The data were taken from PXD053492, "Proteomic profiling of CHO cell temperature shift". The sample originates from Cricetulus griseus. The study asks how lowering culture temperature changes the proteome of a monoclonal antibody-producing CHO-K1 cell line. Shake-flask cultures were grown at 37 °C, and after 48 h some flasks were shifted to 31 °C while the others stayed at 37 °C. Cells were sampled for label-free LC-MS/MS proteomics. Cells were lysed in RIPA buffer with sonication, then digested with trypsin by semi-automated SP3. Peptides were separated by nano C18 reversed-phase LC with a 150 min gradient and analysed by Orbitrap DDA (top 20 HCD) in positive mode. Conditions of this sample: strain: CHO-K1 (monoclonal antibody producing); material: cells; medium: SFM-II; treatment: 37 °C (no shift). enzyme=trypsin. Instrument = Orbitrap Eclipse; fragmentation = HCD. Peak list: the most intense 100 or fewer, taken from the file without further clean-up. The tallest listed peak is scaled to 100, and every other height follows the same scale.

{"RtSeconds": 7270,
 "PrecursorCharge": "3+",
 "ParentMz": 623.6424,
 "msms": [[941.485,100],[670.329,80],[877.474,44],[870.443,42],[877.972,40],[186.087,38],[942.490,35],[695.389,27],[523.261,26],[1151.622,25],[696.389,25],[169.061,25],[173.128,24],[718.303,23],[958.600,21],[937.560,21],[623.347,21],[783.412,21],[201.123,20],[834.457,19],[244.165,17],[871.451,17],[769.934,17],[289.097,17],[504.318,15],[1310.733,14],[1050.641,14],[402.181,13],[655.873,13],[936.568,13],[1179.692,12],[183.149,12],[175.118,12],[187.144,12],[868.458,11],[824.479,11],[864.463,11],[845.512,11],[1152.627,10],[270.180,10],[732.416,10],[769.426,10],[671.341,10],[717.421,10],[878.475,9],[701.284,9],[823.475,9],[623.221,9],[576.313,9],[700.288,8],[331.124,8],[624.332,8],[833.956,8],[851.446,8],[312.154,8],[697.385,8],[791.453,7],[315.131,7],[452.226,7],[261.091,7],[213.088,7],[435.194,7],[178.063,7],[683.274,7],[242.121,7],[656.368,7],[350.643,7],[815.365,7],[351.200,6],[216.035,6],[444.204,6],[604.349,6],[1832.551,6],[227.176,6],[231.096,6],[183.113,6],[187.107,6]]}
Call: GQETSTNPIASIFAW[+3.9949]SR 90%
PTMs: oxidation to kynurenine on W15
Formula: C81H125N23O28
Precursor mass error: -0.6 ppm
Cleavages seen: 11 of 16
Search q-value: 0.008
Measured neutral mass: 1867.905 Da
Labelled peaks: 169.061 b2-NH3, 173.128 internal SI-CO, 175.118 y1, 183.113 internal SI-H2O, 186.087 b2, 201.123 internal SI, 213.088 internal ET-H2O, 231.096 internal ET, 315.131 b3, 435.194 y3-NH3, 452.226 y3, 523.261 y4, 576.313 y10^2, 670.329 y5, 700.288 b7-H2O, 701.284 b7-NH3, 718.303 b7, 783.412 y6, 815.365 b8, 870.443 y7, 871.451 y7 isotope, 941.485 y8, 942.490 y8 isotope, 1151.622 y10, 1152.627 y10 isotope